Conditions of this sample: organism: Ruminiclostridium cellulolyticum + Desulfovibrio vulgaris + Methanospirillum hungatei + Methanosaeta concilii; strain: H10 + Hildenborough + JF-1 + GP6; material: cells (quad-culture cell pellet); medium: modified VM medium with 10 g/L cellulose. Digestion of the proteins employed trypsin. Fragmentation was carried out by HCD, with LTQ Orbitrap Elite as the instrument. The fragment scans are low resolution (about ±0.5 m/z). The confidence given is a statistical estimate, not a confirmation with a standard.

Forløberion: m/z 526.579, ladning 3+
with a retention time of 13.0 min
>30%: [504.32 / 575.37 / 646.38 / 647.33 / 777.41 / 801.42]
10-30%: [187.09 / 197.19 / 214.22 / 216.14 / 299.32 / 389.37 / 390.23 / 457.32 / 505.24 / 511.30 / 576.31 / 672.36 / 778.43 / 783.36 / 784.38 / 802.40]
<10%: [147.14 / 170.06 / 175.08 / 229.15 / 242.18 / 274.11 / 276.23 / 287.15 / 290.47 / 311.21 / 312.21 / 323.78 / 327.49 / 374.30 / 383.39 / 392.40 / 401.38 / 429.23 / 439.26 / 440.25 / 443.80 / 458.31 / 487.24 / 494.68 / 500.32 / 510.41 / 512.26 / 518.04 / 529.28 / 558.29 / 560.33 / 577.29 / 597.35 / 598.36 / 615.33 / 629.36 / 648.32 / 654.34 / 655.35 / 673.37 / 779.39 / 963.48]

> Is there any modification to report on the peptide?
None to report.

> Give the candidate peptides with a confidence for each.
* QISQASGEMAANNEK (99%)

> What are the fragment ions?
y1 (147.14), a2 (214.22), b2 (242.18), y2 (276.23), b3-H2O (311.21), y6(2+) (323.78), y7(2+) (389.37), y3 (390.23), b8(2+) (401.38), b4-H2O (439.26), b4 (457.32), y4-NH3 (487.24), a5 (500.32), y4 (504.32), y4 iso1 (505.24), b5-H2O (510.41), b5-NH3 (511.30), b5-NH3 iso1 (512.26), y5-NH3 (558.29), y5 (575.37), y5 iso1 (576.31), b6-H2O (597.35), b6 (615.33), y6-NH3 (629.36), y6 (646.38), y6 iso1 (647.33), b7-H2O (654.34), b7 (672.36), b7 iso1 (673.37), y7 (777.41), y7 iso1 (778.43), b8 (801.42), b8 iso1 (802.40), y9 (963.48)

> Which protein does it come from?
Methyl-accepting chemotaxis sensory transducer (Ccel_2526, B8I689, Ruminiclostridium cellulolyticum), residues 410 to 424.

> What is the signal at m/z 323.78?
The ion y6(2+) gives the peak at m/z 323.78; it corresponds to the last 6 residues (AANNEK), charge 2+.